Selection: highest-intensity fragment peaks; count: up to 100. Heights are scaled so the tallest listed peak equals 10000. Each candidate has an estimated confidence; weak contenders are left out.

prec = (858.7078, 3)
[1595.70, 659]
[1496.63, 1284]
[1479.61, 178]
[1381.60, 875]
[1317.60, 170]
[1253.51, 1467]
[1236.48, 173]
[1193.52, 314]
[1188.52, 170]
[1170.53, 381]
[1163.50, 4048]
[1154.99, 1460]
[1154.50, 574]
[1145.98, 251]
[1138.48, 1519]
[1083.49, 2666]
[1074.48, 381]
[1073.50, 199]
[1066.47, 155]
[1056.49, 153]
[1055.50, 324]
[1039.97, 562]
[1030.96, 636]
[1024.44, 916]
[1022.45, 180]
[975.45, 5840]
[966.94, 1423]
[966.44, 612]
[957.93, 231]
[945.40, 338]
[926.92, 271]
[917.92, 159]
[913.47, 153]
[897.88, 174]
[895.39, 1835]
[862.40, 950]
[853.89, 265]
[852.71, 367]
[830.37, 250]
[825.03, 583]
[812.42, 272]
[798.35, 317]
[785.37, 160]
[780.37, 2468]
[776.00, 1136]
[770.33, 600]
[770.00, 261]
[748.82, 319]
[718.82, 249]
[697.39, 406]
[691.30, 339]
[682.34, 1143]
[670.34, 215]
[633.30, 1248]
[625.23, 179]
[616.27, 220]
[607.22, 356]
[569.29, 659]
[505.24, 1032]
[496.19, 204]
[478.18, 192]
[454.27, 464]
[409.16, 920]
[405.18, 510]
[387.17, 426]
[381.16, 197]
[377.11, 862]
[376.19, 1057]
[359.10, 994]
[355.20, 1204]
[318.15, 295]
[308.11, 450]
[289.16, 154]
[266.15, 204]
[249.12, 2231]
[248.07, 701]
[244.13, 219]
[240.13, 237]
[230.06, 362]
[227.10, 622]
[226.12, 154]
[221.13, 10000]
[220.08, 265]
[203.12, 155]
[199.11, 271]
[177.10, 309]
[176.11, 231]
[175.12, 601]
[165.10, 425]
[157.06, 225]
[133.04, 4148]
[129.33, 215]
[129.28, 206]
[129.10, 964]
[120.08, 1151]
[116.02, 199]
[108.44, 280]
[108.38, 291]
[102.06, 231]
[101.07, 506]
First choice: TFC(cam)SEPEKVDKDNEDFQESNR, 0.99
Backbone bonds with an ion: 20 of 20
From protein: Ceruloplasmin (Cp, Q61147)
Observed mass: 2573.102 Da
Order not fixed by the main ion series: none
Ion assignments: 221.13 = a2, 975.45 = y16(2+), 133.04 = imm. C(cam), 1163.50 = y19(2+), 1083.49 = y18(2+), 780.37 = y6, 249.12 = b2, 895.39 = y7, 1138.48 = y9, 1253.51 = y10, 1154.99 = y19-NH3(2+), 966.94 = y16-NH3(2+), 1496.63 = y12, 633.30 = y5, 355.20 = internal-PEK, 120.08 = imm. F, 776.00 = y19(3+), 376.19 = y3, 505.24 = y4, 359.10 = internal-C(cam)SE-H2O, 862.40 = y14(2+), 409.16 = b3, 1024.44 = y8, 1381.60 = y11, 377.11 = internal-C(cam)SE, 248.07 = internal-C(cam)S, 569.29 = internal-PEKVD, 1595.70 = y13, 1030.96 = y17-H2O(2+), 227.10 = internal-EP, 966.44 = y16-H2O(2+), 175.12 = y1, 825.03 = y20(3+), 1154.50 = y19-H2O(2+), 1039.97 = y17(2+), 405.18 = internal-FQE, 101.07 = imm. Q, 454.27 = internal-PEKV, 308.11 = internal-FC(cam), 387.17 = internal-FQE-H2O, 697.39 = internal-PEKVDK, 1074.48 = y18-H2O(2+), 852.71 = parent-H2O(3+), 230.06 = internal-C(cam)S-H2O, 607.22 = b5-H2O, 691.30 = y11(2+), 748.82 = y12(2+), 798.35 = y13(2+), 1193.52 = b10, 926.92 = y15(2+), 199.11 = internal-EP-CO, 853.89 = y14-NH3(2+), 220.08 = internal-C(cam)S-CO, 718.82 = b12(2+), 102.06 = imm. E, 616.27 = y5-NH3, 244.13 = internal-DK, 496.19 = b4, 381.16 = a3, 478.18 = b4-H2O, 625.23 = b5, 1479.61 = y12-NH3, 897.88 = b15(2+), 1236.48 = y10-NH3, 917.92 = y15-H2O(2+), 289.16 = y2

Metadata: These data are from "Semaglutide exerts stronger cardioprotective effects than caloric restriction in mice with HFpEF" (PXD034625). The origin of the sample is Mus musculus. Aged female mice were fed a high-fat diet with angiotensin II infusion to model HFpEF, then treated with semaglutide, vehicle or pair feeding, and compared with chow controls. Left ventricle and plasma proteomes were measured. Experimental condition: material: blood plasma. Protease: trypsin. Fragmentation mode: HCD.